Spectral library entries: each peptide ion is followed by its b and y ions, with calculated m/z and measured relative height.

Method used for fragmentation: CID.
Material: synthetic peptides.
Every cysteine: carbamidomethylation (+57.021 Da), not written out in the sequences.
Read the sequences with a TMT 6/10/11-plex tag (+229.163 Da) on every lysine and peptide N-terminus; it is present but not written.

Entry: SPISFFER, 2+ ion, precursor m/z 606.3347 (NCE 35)
175.119 , 10 (y1);
299.653 , 1 (y4^2+);
304.162 , 2 (y2);
317.202 , 43 (b1);
448.237 , 2 (y7^2+);
451.230 , 3 (y3);
527.339 , 19 (b3);
598.298 , 2 (y4);
614.371 , 12 (b4);
685.330 , 10 (y5);
761.440 , 42 (b5);
798.414 , 4 (y6);
895.467 , 100 (y7);
908.508 , 24 (b6);
1037.551 , 56 (b7)

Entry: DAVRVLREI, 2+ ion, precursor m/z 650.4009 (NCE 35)
336.206 , 1 (b4^2+);
345.197 , 17 (b1);
416.234 , 2 (b2);
417.246 , 2 (y3);
442.787 , 3 (y7^2+);
478.306 , 100 (y8^2+);
515.303 , 4 (b3);
520.332 , 39 (b7^2+);
530.330 , 4 (y4);
584.854 , 42 (b8^2+);
629.398 , 30 (y5);
671.404 , 3 (b4);
770.472 , 2 (b5);
785.499 , 1 (y6);
883.556 , 2 (b6);
884.568 , 2 (y7);
955.605 , 14 (y8)

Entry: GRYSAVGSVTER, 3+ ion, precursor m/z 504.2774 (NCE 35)
175.119 , 43 (y1);
203.108 , 3 (y3^2+);
222.150 , 18 (b2^2+);
252.642 , 3 (y4^2+);
287.192 , 11 (b1);
303.682 , 3 (b3^2+);
304.162 , 8 (y2);
324.669 , 8 (y6^2+);
347.198 , 10 (b4^2+);
374.203 , 6 (y7^2+);
382.716 , 17 (b5^2+);
405.209 , 18 (y3);
409.722 , 1 (y8^2+);
432.250 , 24 (b6^2+);
443.293 , 3 (b2);
453.238 , 1 (y9^2+);
460.761 , 19 (b7^2+);
553.811 , 67 (b9^2+);
591.310 , 26 (y5);
604.335 , 82 (b10^2+);
606.356 , 1 (b3);
648.331 , 90 (y6);
668.857 , 100 (b11^2+);
693.388 , 6 (b4);
747.400 , 68 (y7);
764.425 , 3 (b5);
818.437 , 10 (y8);
863.494 , 3 (b6);
905.469 , 6 (y9);
1007.547 , 4 (b8);
1068.532 , 4 (y10);
1106.616 , 3 (b9)

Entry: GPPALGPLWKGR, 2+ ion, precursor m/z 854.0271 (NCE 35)
287.192 , 10 (b1);
384.244 , 3 (b2);
552.334 , 21 (b4);
578.364 , 3 (y8^2+);
589.398 , 5 (y3);
613.882 , 4 (y9^2+);
662.409 , 12 (y10^2+);
665.418 , 20 (b5);
710.935 , 100 (y11^2+);
722.440 , 13 (b6);
738.461 , 10 (b10^2+);
766.971 , 9 (b11^2+);
775.478 , 62 (y4);
819.493 , 2 (b7);
888.562 , 2 (y5);
932.577 , 6 (b8);
985.614 , 17 (y6);
1042.636 , 41 (y7);
1118.656 , 4 (b9);
1155.720 , 11 (y8);
1226.757 , 3 (y9);
1323.810 , 13 (y10);
1420.863 , 21 (y11);
1475.914 , 2 (b10);
1532.935 , 7 (b11)

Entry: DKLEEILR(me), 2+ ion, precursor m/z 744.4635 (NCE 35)
302.219 , 2 (y2);
345.197 , 12 (b1);
415.303 , 20 (y3);
472.794 , 9 (b4^2+);
537.316 , 38 (b5^2+);
544.345 , 31 (y4);
572.369 , 100 (y7^2+);
593.858 , 48 (b6^2+);
650.400 , 36 (b7^2+);
673.388 , 4 (y5);
702.455 , 10 (b2);
786.472 , 5 (y6);
815.539 , 7 (b3);
944.582 , 28 (b4);
1073.624 , 34 (b5);
1143.730 , 16 (y7);
1186.708 , 15 (b6);
1299.792 , 23 (b7)

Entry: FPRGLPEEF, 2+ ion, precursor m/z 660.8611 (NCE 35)
295.129 , 2 (y2);
344.211 , 4 (b4^2+);
377.239 , 18 (b1);
400.753 , 9 (b5^2+);
424.171 , 1 (y3);
449.279 , 6 (b6^2+);
472.745 , 1 (y8^2+);
513.800 , 67 (b7^2+);
521.224 , 23 (y4);
578.322 , 100 (b8^2+);
630.393 , 10 (b3);
634.308 , 2 (y5);
687.414 , 2 (b4);
800.498 , 14 (b5);
847.431 , 1 (y7);
944.484 , 37 (y8);
1026.593 , 6 (b7);
1155.636 , 4 (b8)